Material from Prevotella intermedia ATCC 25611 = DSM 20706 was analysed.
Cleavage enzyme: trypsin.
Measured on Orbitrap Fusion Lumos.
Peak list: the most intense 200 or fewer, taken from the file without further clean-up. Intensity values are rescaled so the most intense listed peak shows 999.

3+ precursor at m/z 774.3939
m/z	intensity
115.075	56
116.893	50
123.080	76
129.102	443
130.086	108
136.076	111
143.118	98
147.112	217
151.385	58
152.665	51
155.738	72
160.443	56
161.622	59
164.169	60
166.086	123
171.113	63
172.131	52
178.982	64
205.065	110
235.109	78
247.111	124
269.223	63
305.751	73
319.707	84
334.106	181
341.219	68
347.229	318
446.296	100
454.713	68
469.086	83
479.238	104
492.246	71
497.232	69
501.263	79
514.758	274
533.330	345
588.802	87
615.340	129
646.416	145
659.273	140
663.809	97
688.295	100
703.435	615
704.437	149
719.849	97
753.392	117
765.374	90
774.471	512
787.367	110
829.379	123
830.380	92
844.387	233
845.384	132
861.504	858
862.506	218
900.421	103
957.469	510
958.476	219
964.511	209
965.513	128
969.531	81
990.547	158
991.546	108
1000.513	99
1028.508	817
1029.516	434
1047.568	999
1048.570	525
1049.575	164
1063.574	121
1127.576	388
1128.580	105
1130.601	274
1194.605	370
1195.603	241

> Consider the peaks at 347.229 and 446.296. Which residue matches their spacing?
The spacing comes out at 99.067. That corresponds to valine (V), residue mass 99.068.

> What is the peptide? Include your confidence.
KPADM(ox)EVGLAVM(ox)GESAGISVSIK - 0.99

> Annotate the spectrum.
{"129.102": "y1-H2O", "130.086": "y1-NH3", "143.118": "GL-CO internal", "147.112": "y1", "171.113": "GL internal", "205.065": "M(ox)G internal", "247.111": "VM(ox) internal", "334.106": "ADM(ox) internal", "341.219": "VGLA internal", "347.229": "y3", "446.296": "y4", "479.238": "b9²⁺", "514.758": "b10²⁺", "533.330": "y5", "588.802": "y12-H2O²⁺", "646.416": "y6", "659.273": "PADM(ox)EV internal", "688.295": "b6", "703.435": "y7", "704.437": "y7 iso1", "787.367": "b7", "829.379": "b17-H2O²⁺", "844.387": "b8", "845.384": "b8 iso1", "861.504": "y9", "862.506": "y9 iso1", "957.469": "b9", "958.476": "b9 iso1", "964.511": "b10-CH4SO", "965.513": "b10-CH4SO iso1", "990.547": "y10", "991.546": "y10 iso1", "1000.513": "a10", "1028.508": "b10", "1029.516": "b10 iso1", "1047.568": "y11", "1048.570": "y11 iso1", "1049.575": "y11 iso2", "1063.574": "b11-CH4SO", "1127.576": "b11", "1128.580": "b11 iso1", "1130.601": "y12-CH4SO", "1194.605": "y12", "1195.603": "y12 iso1"}

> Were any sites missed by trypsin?
Count: 0.

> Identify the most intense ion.
The ion at m/z 1047.568 is y11, corresponding to the last 11 residues (GESAGISVSIK), charge 1+.

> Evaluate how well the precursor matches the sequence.
We calculate m/z 774.3958, so the error is -2.4 ppm.